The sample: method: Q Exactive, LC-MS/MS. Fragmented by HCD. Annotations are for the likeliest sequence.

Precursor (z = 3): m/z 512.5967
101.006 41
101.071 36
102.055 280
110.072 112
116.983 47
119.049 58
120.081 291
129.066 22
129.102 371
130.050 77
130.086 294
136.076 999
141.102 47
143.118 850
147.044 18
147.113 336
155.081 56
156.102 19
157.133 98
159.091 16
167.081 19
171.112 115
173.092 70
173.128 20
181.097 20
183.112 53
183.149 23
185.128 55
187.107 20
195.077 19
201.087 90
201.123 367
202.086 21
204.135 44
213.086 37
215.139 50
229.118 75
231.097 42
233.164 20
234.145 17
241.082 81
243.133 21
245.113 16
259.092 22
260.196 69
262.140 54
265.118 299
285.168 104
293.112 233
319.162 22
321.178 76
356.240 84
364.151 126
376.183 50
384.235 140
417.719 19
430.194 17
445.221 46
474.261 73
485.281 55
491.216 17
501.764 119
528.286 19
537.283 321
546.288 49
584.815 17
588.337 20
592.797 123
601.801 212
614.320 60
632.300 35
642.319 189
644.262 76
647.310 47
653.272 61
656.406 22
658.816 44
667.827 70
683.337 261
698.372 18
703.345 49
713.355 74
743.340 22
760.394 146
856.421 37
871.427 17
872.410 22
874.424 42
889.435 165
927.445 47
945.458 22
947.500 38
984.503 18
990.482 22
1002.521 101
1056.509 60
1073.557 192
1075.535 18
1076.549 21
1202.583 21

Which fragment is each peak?
m/z 102.06: Imm-E
m/z 129.10: y1-H2O
m/z 130.09: y1-NH3
m/z 136.08: Imm-Y
m/z 143.12: a2
m/z 147.11: y1
m/z 157.13: internal AL-CO
m/z 171.11: b2
m/z 173.09: internal EA-CO
m/z 185.13: internal AL
m/z 201.09: internal EA
m/z 215.14: internal LE-CO
m/z 243.13: internal LE
m/z 245.11: y2-NH3
m/z 262.14: y2
m/z 265.12: internal YE-CO
m/z 293.11: internal YE
m/z 364.15: internal YEA
m/z 376.18: y3
m/z 445.22: y7 2+
m/z 501.76: y8 2+
m/z 537.28: y9 2+
m/z 592.80: y10-H2O 2+
m/z 601.80: y10 2+
m/z 647.31: y5
m/z 683.34: y11 2+
m/z 760.39: y6
m/z 871.43: y7-H2O
m/z 872.41: y7-NH3
m/z 889.44: y7
m/z 984.50: y8-H2O
m/z 1002.52: y8
m/z 1073.56: y9

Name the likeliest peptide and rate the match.
GIYEALELRDNDK, 0.99
Probably mixed in: RQVEEAEEEIDRLESSK [z=4] - y2 234.15, b2 285.17, y3 321.18, b3 384.24, b5 642.32, b6 713.36